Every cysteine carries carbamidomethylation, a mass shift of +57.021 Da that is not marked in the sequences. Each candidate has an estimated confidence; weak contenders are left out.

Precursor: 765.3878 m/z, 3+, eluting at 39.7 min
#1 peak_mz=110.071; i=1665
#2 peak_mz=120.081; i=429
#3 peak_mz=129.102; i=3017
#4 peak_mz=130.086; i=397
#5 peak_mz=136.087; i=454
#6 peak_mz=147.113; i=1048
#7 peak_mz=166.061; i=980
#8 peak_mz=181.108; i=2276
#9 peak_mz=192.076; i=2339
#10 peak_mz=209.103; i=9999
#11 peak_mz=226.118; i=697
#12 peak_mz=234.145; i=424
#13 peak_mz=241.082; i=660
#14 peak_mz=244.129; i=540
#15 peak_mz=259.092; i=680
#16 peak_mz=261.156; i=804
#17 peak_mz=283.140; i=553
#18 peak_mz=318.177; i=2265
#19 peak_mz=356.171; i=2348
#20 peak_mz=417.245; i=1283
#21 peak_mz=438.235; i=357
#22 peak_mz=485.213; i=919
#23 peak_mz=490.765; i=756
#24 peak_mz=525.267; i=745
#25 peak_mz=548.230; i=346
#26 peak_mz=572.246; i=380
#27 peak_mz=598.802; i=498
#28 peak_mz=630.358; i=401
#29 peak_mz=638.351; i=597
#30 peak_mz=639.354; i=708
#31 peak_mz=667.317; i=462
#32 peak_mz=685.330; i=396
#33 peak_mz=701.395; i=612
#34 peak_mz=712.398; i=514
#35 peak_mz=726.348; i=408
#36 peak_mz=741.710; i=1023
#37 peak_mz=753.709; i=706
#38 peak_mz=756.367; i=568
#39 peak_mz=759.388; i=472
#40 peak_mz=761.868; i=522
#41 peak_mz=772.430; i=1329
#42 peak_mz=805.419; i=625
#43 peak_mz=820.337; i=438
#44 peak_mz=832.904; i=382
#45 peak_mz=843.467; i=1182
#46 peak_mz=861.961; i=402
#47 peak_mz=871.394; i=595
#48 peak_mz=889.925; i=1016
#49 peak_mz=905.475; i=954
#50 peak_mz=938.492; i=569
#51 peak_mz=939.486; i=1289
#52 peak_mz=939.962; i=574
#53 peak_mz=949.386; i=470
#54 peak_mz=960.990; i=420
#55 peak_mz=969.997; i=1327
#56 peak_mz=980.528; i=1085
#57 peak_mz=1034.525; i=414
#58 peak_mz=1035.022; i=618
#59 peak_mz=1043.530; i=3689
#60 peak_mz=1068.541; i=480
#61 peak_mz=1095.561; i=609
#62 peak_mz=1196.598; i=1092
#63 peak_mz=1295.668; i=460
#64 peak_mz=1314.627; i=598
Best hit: AHFESLADKVTDHAAANVVGNK, probability 99%
Molecular formula: C99H156N30O33
Monoisotopic mass: 2293.1451 Da
Matched intensity: 78%
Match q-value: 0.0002
Neutral mass: 2293.142 Da
Order not shown by the fragments: none
Peaks accounted for: {"209.103": "b_2", "1043.530": "y_20^2", "129.102": "y_1-18", "356.171": "b_3", "181.108": "a_2", "318.177": "y_3", "110.071": "imm H", "772.430": "y_8", "969.997": "y_19^2", "417.245": "y_4", "843.467": "y_9", "1196.598": "y_12", "980.528": "y_10", "147.113": "y_1", "741.710": "y_21^3", "889.925": "b_17^2", "905.475": "y_18^2", "485.213": "b_4", "261.156": "y_2", "490.765": "y_10^2", "805.419": "y_16^2", "1035.022": "y_20-17^2", "701.395": "y_7", "1095.561": "y_11", "1314.627": "b_12", "871.394": "b_8", "756.367": "b_7", "244.129": "y_2-17", "761.868": "b_14^2", "598.802": "y_12^2", "759.388": "precursor-18^3", "667.317": "b_6-18", "1295.668": "y_13", "120.081": "imm F", "960.990": "y_19-18^2", "1034.525": "y_20-18^2", "726.348": "b_13^2", "861.961": "y_17^2", "630.358": "y_6", "130.086": "y_1-17", "685.330": "b_6", "832.904": "b_16^2", "572.246": "b_5"}

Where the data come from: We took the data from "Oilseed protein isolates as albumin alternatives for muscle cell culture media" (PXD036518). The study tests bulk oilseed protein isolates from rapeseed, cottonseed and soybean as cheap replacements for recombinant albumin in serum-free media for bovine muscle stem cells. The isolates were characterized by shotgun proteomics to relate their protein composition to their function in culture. Sample details: organism: Glycine max; material: soybean protein isolate; extract: alkaline extraction, acid precipitation, soluble at pH 7.2, ultrafiltration 3 kDa. Protease for the digest: trypsin. For these measurements the instrument was Orbitrap Exploris 480 and fragmentation was done by HCD.